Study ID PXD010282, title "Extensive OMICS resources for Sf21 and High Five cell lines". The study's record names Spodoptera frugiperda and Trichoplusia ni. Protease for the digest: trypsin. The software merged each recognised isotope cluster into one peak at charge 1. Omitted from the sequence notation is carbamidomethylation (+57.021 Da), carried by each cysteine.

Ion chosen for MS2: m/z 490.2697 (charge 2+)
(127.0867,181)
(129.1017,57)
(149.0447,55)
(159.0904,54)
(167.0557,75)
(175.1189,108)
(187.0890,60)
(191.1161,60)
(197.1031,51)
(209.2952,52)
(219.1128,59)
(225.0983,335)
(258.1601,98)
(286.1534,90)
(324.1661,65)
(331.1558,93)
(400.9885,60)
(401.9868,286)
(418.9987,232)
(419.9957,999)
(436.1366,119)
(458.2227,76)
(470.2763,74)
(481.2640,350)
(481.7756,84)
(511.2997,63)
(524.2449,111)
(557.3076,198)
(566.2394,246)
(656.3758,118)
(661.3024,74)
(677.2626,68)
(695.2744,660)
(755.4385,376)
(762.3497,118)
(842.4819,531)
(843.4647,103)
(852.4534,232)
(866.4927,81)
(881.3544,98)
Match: HSVVSPPTR
Certainty: very strong, 99%
Lower-ranked matches: none found
Chemical formula: C42H70N14O13
Monoisotopic mass: 978.5247 Da
Precursor mass error: +0.2 ppm
Intensity explained: 34%
Cleavages seen: 6 of 8
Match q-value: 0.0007
Protein match: Hemolin (LOC113504177, A0A7E5WPS0)
Residues: 73-81
Taxon: Trichoplusia ni
Identified fragments: y1 175.1189; a2 197.1031; b2 225.0983; y2-H2O 258.1601; b3 324.1661; y4 470.2763; p-H2O 2+ 481.2640; y5 557.3076; y6 656.3758; y7 755.4385; y8 842.4819